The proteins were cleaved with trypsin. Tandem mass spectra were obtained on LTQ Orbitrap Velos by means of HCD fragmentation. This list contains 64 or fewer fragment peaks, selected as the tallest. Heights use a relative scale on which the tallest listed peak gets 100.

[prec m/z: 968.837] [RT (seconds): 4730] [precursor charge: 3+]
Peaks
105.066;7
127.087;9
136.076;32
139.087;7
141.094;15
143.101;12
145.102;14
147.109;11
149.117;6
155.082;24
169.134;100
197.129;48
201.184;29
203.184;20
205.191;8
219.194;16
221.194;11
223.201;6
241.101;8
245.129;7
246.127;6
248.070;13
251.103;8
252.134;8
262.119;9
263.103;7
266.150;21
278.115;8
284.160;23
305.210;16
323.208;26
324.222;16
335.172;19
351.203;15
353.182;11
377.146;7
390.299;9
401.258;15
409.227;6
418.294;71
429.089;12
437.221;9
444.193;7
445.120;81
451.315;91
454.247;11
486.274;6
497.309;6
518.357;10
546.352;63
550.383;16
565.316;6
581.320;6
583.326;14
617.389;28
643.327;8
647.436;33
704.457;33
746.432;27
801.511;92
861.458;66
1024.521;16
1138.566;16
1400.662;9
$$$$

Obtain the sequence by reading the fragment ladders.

Precursor: m/z 968.837; charge: 3+; neutral mass: 2903.489 Da.

The y-ion series, read from the C-terminus, with a start of 19.018 (water plus a proton):
y1 451.315: +432.297 = K(+304.21)
y2 550.383: +99.068 = V
y3 647.436: +97.053 = P
y4 704.457: +57.021 = G
y5 801.511: +97.054 = P
Last y -> MH+ (whole peptide): 2102.99 = an open gap

The b series is read from the N-terminus and starts from a proton (1.007):
b1 418.294: +417.287 = L/I with the terminal +304.21
b2 546.352: +128.058 = Q
b3 617.389: +71.037 = A
b4 746.432: +129.043 = E
b5 861.458: +115.026 = D
b6 1024.521: +163.063 = Y
b7 1138.566: +114.045 = N
b9 1400.662: +262.096 = a gap consistent with D + F, or M + M

The complement of y 801.511 lies 703.33 from b 1400.662: an open gap

These steps get as far as [iTRAQ8plex]-LQAEDYN[262.096 Da][703.33 Da]PGPVK[iTRAQ8plex], leaving the gaps open. Read L as L or I.

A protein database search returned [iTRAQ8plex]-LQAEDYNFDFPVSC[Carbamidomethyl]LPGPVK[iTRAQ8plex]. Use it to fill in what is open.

FD weighs 262.095, for the gap of 262.096.
FPVSC[Carbamidomethyl]L weighs 703.336, for the gap of 703.33.
Calculated mass 2903.499 Da; observed 2903.489 Da.

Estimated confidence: almost certain
Fragment annotation:
169.134 int. PV-CO
801.511 y5
451.315 y1
418.294 b1
861.458 b5
546.352 b2
197.129 int. PV
704.457 y4
647.436 y3
136.076 imm(Y)
617.389 b3
746.432 b4
155.082 int. PG
284.160 int. PVS
266.150 int. PVS-H2O
550.383 y2
305.210 intact tag
1138.566 b7
324.222 y3++
1024.521 b6
401.258 y5++
351.203 int. PGPV
248.070 int. SC[Carbamidomethyl]
518.357 a2
390.299 a1
127.087 int. PG-CO
1400.662 b9
262.119 int. NF
252.134 int. PGP
278.115 int. YN
263.103 int. FD
444.193 int. PVSC[Carbamidomethyl]
377.146 int. NFD
245.129 int. FP